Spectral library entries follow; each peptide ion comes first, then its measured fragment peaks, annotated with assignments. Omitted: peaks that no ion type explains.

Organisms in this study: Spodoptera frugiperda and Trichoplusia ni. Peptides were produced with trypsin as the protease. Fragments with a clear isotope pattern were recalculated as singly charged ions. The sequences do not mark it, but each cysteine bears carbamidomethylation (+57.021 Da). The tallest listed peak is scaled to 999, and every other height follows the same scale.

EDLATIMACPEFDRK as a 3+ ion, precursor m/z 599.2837
120.081 | 499 "F immonium"
129.102 | 218 "y1-H2O"
130.087 | 99 "y1-NH3"
133.043 | 310 "C(cam) immonium"
147.113 | 209 "y1"
155.081 | 99 "internal-AT-H2O"
173.092 | 121 "internal-AT"
187.144 | 442 "internal-TI-CO"
197.128 | 164 "internal-TI-H2O"
201.123 | 715 "internal-DL-CO"
215.139 | 354 "internal-TI"
217.081 | 105 "a2"
227.066 | 190 "b2-H2O"
227.102 | 98 "internal-PE"
229.118 | 645 "internal-DL"
245.076 | 318 "b2"
303.213 | 216 "y2"
340.150 | 243 "b3-H2O"
565.311 | 96 "y4"
791.404 | 999 "y6"
951.434 | 462 "y7"
1022.472 | 538 "y8"
1153.512 | 456 "y9"
Est. probability: 0.99